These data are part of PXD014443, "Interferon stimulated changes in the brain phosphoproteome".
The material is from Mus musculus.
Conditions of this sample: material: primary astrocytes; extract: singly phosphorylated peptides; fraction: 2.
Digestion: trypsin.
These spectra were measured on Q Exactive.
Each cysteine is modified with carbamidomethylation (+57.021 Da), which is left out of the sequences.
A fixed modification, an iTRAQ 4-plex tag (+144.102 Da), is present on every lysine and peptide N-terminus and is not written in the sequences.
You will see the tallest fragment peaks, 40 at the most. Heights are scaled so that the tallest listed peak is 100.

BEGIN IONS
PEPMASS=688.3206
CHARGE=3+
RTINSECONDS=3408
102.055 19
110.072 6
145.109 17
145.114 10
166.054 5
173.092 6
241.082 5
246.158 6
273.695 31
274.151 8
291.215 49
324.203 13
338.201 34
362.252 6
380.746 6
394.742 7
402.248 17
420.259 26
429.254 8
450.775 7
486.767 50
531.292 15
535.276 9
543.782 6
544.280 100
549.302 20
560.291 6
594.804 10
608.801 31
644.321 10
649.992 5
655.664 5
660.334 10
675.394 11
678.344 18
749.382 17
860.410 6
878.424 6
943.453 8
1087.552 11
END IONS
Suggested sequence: EKEIS[Phospho]DDEAEEEK
Certainty: almost certain, 99%
Elemental formula: C74[13C]9H136N18[15N]3O37P
Precursor mass error: +2.1 ppm
Explained intensity: 78%
Backbone bonds with an ion: 9 of 12
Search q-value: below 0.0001
Protein: Heat shock protein HSP 90-beta (Hsp90ab1, P11499)
Neutral mass: 2061.940 Da
Assignments: imm E at 102.055, whole tag at 145.109, a1+ at 246.158, b1+ at 274.151, y1+ at 291.215, b3++ at 338.201, b4++ at 394.742, y2-H2O+ at 402.248, y2+ at 420.259, b5-H3PO4++ at 429.254, b6-H3PO4++ at 486.767, y3-H2O+ at 531.292, b7-H3PO4++ at 544.280, y3+ at 549.302, b8-H3PO4++ at 608.801, b9-H3PO4++ at 644.321, parent-H3PO4+++ at 655.664, y4-H2O+ at 660.334, b3+ at 675.394, y4+ at 678.344, y5+ at 749.382, y6-H2O+ at 860.410, y6+ at 878.424, b7-H3PO4+ at 1087.552